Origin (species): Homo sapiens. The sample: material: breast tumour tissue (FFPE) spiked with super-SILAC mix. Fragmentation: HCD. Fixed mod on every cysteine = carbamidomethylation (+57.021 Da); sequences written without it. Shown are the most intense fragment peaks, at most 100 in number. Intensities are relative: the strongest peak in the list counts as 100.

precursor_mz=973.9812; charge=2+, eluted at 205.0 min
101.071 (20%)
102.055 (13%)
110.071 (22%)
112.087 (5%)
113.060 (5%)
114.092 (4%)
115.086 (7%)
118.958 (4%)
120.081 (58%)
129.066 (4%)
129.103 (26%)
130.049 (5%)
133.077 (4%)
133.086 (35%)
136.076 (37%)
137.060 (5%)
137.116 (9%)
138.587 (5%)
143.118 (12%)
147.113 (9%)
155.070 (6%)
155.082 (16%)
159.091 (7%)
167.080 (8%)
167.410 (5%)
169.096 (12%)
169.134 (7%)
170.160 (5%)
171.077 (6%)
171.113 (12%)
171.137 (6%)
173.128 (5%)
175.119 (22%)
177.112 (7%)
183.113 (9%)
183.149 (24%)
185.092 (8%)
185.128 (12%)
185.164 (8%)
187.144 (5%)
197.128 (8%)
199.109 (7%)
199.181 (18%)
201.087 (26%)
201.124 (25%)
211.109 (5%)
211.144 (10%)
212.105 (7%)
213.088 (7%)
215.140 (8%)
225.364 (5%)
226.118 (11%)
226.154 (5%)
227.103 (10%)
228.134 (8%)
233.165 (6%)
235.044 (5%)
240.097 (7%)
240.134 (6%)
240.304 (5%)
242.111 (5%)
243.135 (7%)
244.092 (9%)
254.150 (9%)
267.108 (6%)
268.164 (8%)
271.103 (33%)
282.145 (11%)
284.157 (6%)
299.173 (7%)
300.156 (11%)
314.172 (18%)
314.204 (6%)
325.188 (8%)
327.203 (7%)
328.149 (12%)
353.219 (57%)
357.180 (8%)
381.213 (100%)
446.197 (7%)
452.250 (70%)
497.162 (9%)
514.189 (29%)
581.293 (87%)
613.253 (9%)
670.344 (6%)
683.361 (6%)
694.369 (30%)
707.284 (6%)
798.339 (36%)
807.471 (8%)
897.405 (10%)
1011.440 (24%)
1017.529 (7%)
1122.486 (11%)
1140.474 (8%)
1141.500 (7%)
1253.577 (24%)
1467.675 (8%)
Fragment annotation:
271.103 → y2
514.189 → y4
613.253 → y5
798.339 → y7
897.405 → y8
1011.440 → y9
1253.577 → y11
211.109 → b2
282.145 → b3
381.213 → b4
452.250 → b5
581.293 → b6
694.369 → b7
807.471 → b8
497.162 → y4-NH3
1122.486 → y10-H2O
183.113 → a2
254.150 → a3
353.219 → a4
300.156 → internal VAE
314.172 → internal AEL
357.180 → internal LEN
101.071 → imm Q
102.055 → imm E
110.071 → imm H
Proposed sequence: [Gln->pyro-Glu]-QVAVAELLENVGQVNEHD (prob. 0.99)
Mods: cyclisation to pyroglutamate on the N-terminus
Molecular formula: C83H131N23O31
Theoretical neutral mass: 1945.9381 Da
Mass error: +5.0 ppm
Share of listed intensity explained: 47%
Bonds covered: 13 of 17
Protein match: Wolframin (WFS1, O76024)
Position in protein: 194-211
Species: Homo sapiens
Observed mass: 1945.948 Da